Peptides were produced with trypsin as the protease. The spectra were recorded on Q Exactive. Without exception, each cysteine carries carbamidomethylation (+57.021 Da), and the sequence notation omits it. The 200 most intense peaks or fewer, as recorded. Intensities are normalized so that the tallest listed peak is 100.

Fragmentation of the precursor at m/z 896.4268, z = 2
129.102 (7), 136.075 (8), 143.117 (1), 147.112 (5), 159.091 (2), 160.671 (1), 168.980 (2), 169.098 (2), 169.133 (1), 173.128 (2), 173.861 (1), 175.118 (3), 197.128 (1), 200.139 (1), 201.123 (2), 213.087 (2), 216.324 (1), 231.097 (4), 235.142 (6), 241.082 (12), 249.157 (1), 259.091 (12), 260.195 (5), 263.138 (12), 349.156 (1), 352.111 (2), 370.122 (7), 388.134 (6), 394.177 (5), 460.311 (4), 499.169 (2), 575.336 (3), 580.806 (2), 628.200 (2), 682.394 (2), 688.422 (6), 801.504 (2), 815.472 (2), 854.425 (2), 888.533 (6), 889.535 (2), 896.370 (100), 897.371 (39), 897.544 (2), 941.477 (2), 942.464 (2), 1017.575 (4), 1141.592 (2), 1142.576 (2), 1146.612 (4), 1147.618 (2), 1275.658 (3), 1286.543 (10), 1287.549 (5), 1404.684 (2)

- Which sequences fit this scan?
  EEEEEEESILDTVLK
Estimated confidence: near certain
Could also be: none

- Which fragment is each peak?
  259.091,b2
241.082,b2-H2O
129.102,y1-H2O
370.122,b3-H2O
688.422,y6
388.134,b3
888.533,y8
147.112,y1
260.195,y2
1017.575,y9
231.097,a2
460.311,y4
1146.612,y10
575.336,y5
1275.658,y11
1147.618,y10 iso1
173.128,int SI-CO
801.504,y7
889.535,y8 iso1
201.123,int SI
628.200,b5-H2O
499.169,b4-H2O

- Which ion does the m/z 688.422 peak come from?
  m/z 688.422 is y6: the last 6 residues (LDTVLK), charge 1+.

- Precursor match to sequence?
  Error +4.5 ppm vs. calculated m/z 896.4227.

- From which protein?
  Complexin-2 (Cplx2, P84087, Rattus norvegicus), residues 108 to 122.

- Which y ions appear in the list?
  y1, y2, y4, y5, y6, y7, y8, y9, y10 and y11.